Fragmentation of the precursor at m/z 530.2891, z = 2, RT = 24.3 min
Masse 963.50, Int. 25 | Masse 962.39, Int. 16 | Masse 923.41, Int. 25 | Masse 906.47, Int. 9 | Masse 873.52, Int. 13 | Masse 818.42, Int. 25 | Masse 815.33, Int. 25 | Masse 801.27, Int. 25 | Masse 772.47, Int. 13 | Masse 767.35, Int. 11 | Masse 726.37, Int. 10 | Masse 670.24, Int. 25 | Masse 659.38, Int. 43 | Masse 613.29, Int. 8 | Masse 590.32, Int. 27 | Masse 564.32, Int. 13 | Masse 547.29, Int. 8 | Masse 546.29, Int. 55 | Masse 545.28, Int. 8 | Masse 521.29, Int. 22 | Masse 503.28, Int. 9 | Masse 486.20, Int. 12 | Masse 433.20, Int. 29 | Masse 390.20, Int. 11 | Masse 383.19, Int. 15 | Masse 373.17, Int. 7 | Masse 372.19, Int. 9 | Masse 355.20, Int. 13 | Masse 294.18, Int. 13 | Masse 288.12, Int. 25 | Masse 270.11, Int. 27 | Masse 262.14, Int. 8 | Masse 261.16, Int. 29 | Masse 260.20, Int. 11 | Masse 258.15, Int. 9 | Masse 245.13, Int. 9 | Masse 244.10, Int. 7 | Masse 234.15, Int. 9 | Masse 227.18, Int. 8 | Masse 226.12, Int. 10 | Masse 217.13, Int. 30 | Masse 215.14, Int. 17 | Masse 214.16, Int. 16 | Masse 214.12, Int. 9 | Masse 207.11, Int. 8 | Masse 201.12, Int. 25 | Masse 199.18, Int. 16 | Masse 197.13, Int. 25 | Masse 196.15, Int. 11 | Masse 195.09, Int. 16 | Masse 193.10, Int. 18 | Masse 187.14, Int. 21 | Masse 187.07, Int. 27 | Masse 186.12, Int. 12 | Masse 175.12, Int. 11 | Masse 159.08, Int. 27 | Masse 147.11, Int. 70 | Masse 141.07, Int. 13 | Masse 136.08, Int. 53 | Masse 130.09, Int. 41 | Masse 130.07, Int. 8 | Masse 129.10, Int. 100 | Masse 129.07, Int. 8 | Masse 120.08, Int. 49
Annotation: 129.10 y1-H2O | 130.09 y1-NH3 | 147.11 y1 | 159.08 a2 | 187.07 b2 | 261.16 y2 | 270.11 b3-H2O | 288.12 b3 | 383.19 b4-H2O | 433.20 y4 | 521.29 prec-H2O^2+ | 546.29 y5 | 659.38 y6 | 772.47 y7
First choice: GETLILGDNK
Probability correct: 0.99
Modified residues: none
Monoisotopic mass: 1058.5608 Da
Intensity explained: 40%
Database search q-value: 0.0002
Observed mass: 1058.564 Da
Residues the ladder does not order: G1-E2, G7-D8

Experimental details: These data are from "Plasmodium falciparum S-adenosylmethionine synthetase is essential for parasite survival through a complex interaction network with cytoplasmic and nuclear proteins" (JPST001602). Enzyme: trypsin. The peptide ions were fragmented by HCD.